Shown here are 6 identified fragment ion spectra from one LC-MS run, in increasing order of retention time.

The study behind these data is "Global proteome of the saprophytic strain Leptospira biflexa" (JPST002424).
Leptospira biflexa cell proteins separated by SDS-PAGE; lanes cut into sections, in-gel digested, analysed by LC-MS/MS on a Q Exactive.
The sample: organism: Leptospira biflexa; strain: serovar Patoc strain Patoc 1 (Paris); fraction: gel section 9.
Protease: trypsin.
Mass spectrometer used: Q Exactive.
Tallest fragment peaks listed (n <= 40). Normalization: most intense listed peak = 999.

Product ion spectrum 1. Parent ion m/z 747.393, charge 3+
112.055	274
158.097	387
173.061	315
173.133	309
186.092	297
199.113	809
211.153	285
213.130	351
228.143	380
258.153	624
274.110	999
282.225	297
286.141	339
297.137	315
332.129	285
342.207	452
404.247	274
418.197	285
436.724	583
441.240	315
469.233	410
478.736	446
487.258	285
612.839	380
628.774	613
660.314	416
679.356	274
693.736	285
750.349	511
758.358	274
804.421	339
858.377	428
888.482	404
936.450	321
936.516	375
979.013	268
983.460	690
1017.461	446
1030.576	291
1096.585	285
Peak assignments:
y9	888.482
y11	1030.576
b2	173.061
b3	286.141
b7	758.358
b9	983.460
b10	1096.585
b16^2	804.421
a3	258.153
Call: DGLDSRNPQLNAAGTPTGSLQK (90%)

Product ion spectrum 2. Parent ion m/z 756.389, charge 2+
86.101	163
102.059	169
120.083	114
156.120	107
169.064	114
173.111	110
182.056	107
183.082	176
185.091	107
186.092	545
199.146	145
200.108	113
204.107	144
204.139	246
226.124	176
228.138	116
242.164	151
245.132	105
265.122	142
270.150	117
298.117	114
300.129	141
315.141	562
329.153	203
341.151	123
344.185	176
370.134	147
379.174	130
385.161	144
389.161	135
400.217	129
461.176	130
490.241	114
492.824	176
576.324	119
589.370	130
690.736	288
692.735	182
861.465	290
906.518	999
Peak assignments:
y5	589.370
y8	906.518
b2	186.092
b3	315.141
b2-NH3	169.064
b4-NH3	461.176
Call: ANEYQPGYTSILR (90%)

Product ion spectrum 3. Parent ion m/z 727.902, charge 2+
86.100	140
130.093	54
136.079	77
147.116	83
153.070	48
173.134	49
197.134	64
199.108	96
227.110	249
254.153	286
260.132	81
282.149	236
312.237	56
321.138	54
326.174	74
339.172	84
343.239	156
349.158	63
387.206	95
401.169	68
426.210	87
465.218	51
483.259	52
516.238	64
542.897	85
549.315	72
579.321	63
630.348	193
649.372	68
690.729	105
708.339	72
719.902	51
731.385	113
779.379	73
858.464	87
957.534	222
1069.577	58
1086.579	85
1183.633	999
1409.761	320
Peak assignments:
y1	147.116
y3	343.239
y6	630.348
y8	858.464
y9	957.534
y10	1086.579
y11	1183.633
b3-H2O	254.153
b6-H2O	579.321
internal PV	197.134
internal PEV	326.174
Call: ASLPEVEVSAEPVK (99%)

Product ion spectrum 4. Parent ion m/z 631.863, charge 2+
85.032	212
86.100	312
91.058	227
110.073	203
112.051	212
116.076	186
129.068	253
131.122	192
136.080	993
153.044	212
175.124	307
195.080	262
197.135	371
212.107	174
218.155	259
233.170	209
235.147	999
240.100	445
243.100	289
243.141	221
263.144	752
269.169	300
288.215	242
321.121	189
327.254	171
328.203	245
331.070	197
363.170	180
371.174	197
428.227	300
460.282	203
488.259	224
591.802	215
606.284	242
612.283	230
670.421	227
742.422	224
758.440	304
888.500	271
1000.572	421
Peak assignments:
y2	218.155
y4	460.282
y7	758.440
y9	1000.572
b2	263.144
a2	235.147
imm. L/I	86.100
imm. Y	136.080
Call: VYLEQGLEIAK (90%)

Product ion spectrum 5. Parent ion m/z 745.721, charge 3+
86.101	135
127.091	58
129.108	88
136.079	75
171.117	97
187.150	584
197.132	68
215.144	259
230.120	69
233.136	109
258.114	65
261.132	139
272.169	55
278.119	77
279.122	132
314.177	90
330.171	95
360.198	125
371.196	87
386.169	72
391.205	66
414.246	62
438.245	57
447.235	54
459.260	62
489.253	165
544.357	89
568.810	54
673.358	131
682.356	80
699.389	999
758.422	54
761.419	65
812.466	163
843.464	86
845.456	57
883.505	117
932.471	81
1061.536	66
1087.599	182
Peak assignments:
y4	489.253
y6	699.389
y7	812.466
y8	883.505
y10	1087.599
b2	261.132
b3	360.198
b4	447.235
y6-NH3	682.356
b2-CH4SO	197.132
a2	233.136
internal GI	171.117
Call: M(+15.99)IVSQSGGSDGIGFAIPINEAR (90%)

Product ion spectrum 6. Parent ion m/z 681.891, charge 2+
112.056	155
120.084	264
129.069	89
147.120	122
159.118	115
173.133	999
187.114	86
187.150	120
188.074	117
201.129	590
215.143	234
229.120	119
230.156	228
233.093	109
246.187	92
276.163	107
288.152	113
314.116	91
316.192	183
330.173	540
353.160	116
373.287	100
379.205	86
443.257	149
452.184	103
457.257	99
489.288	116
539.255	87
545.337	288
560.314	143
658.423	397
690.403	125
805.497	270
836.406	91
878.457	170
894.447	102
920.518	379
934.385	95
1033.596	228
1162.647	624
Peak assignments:
y1	147.120
y2	246.187
y5	545.337
y6	658.423
y7	805.497
y8	920.518
y9	1033.596
y10	1162.647
b2	201.129
b3	330.173
b4	443.257
a2	173.133
internal ID	229.120
imm. F	120.084
Call: SLEIDFIGELVK (99%)